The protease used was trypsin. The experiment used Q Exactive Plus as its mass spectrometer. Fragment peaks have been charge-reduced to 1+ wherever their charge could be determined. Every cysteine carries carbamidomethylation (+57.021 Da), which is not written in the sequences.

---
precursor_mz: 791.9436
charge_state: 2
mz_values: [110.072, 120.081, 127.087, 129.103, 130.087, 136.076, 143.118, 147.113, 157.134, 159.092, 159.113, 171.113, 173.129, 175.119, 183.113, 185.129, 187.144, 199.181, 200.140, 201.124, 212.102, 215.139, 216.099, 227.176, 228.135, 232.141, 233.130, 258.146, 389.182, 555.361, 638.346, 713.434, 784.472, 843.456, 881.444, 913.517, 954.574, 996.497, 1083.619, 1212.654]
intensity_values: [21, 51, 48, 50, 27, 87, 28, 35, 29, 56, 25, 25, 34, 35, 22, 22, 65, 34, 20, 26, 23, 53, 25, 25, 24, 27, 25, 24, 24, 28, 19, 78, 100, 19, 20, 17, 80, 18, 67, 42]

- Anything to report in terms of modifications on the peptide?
  The answer is no.

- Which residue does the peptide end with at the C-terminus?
  Arginine (R)

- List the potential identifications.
  VASLEEGLAGTPLLGR (99%)

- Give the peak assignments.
  y_1 at 175.119 | y_2 at 232.141 | y_5 at 555.361 | y_7 at 713.434 | y_8 at 784.472 | y_10 at 954.574 | y_11 at 1083.619 | y_12 at 1212.654 | b_2 at 171.113 | b_3 at 258.146 | a_2 at 143.118

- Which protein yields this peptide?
  Glutamine--fructose-6-phosphate aminotransferase [isomerizing] (glmS, Q9HT25), residues 52 to 67.

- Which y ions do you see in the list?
  y1, y2, y5, y7, y8, y10, y11 and y12.

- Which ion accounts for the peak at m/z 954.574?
  The peak at m/z 954.574 comes from y_10, that is, the last 10 residues (GLAGTPLLGR), charge 1+.